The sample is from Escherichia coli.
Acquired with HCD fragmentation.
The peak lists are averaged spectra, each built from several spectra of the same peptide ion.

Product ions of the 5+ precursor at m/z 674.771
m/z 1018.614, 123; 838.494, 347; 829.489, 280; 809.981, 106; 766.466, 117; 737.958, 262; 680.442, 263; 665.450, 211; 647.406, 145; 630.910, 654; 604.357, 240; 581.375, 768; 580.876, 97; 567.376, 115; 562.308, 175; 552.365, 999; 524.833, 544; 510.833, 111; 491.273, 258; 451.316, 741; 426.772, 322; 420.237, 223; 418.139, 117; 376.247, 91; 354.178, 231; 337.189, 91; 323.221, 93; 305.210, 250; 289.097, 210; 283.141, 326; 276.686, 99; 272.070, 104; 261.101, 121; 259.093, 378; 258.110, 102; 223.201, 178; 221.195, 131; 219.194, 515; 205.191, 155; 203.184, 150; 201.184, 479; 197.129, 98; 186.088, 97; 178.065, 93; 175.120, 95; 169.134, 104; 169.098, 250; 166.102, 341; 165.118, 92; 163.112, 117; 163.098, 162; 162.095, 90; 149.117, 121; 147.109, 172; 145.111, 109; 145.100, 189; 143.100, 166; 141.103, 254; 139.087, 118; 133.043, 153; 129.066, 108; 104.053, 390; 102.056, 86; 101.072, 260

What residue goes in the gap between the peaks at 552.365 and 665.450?
The spacing of 113.085 matches leucine or isoleucine (L/I), whose residue mass is 113.084.

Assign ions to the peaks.
y1 at 451.316, y2 at 552.365, y2++ at 276.686, y3 at 665.450, y7 at 1018.614, b1 at 420.237, b2++ at 426.772, b4++ at 524.833, b5++ at 581.375, b6++ at 630.910, b7++ at 680.442, b8++ at 737.958, b9++ at 766.466, b10++ at 809.981, b11++ at 838.494, b11-H2O++ at 829.489, internal PA-CO at 141.103, internal PA at 169.098, internal PV-CO at 169.134, internal AN at 186.088, internal PV at 197.129, internal QE at 258.110, internal QC(cam)-CO at 261.101, internal PAN at 283.141, internal QC(cam) at 289.097, internal PANA at 354.178, internal C(cam)QE at 418.139, immonium Q at 101.072, immonium E at 102.056, immonium M at 104.053, immonium C(cam) at 133.043, whole tag at 305.210

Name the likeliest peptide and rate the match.
(itraq8)-DK(itraq8)PVIVVDGSGMQC(cam)QEPANALTK(itraq8) 0.99

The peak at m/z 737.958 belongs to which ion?
Identity of m/z 737.958: b8++ - the first 8 residues (DKPVIVVD), charge 2+.